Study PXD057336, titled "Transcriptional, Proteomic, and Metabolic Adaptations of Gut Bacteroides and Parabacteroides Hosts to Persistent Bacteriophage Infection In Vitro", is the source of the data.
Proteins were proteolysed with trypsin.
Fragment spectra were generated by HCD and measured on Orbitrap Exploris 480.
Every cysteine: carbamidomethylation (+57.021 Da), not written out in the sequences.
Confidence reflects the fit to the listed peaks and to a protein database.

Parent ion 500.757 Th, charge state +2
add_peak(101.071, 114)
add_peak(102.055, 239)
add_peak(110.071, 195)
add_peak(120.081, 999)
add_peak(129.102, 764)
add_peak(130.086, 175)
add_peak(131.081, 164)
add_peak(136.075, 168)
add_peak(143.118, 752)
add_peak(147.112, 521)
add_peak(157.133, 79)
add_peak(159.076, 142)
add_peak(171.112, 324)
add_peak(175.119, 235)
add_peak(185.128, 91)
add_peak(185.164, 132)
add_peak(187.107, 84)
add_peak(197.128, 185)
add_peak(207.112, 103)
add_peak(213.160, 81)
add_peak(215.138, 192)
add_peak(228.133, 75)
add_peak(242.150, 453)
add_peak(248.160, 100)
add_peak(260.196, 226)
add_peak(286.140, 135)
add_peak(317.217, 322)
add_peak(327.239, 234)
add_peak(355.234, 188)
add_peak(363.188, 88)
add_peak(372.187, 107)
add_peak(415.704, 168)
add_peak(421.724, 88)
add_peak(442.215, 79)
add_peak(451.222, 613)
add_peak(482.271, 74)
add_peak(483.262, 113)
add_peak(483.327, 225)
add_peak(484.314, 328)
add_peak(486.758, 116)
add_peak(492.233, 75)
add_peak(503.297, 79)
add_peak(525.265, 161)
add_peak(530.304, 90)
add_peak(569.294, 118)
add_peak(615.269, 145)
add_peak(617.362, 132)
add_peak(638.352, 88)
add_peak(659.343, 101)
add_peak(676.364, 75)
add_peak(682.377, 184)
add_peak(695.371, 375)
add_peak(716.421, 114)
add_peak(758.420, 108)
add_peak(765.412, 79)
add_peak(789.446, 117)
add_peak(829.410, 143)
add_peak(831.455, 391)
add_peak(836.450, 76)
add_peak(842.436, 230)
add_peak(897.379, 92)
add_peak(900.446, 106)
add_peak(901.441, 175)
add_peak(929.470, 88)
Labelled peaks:
ion	m/z
y1	147.112
y2	248.160
y4	525.265
y5	638.352
y6	695.371
y7	842.436
y7^2+	421.724
y8	929.470
b2	159.076
y1-H2O	129.102
y1-NH3	130.086
a2	131.081
imm F	120.081
imm Y	136.075
Match: ASFGIYNTK, 0.99
Modifications: none
Chemical formula: C46H69N11O14
Calculated mass: 999.5025 Da
Share of listed intensity explained: 32%
Backbone bonds with an ion: 7 of 8
Precursor neutral mass: 999.499 Da
Likely also present: VAM(ox)LSFSTK (2+), giving b2 171.112, y5 569.294, y6 682.377, y7 829.410, y8 900.446